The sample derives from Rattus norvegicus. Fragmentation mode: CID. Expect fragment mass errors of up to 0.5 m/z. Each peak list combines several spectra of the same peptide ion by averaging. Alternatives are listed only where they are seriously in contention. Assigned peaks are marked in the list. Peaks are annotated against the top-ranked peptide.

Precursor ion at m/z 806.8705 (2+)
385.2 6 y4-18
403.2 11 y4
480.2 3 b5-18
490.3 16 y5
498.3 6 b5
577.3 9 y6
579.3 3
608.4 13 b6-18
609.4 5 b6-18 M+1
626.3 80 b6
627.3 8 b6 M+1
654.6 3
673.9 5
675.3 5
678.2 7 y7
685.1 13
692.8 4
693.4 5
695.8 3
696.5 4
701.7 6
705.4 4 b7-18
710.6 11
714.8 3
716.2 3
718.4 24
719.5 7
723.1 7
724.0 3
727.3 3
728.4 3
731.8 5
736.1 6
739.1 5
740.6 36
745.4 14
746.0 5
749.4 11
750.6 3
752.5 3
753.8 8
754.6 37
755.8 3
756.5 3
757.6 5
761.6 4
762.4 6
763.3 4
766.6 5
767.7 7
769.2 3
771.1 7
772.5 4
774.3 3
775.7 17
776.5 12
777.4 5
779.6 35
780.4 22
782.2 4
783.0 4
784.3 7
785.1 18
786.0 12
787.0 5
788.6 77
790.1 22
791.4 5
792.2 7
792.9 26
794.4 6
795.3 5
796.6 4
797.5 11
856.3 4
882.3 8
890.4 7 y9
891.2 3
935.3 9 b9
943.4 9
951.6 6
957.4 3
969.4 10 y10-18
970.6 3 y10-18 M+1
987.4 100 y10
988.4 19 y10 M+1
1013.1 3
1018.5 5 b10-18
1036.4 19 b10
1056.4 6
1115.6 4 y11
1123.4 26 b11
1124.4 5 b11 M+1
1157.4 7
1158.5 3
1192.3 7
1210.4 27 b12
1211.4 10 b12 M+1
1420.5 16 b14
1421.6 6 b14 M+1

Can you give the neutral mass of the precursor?
With 1.00728 as the proton mass, (m/z − 1.00728) × 2 = 1611.726 Da.

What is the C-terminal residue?
Serine, symbol S.

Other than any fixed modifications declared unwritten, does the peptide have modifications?
No modification to report.

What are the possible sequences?
LGPDDQPPDTSSPLSS
Conf.: 99%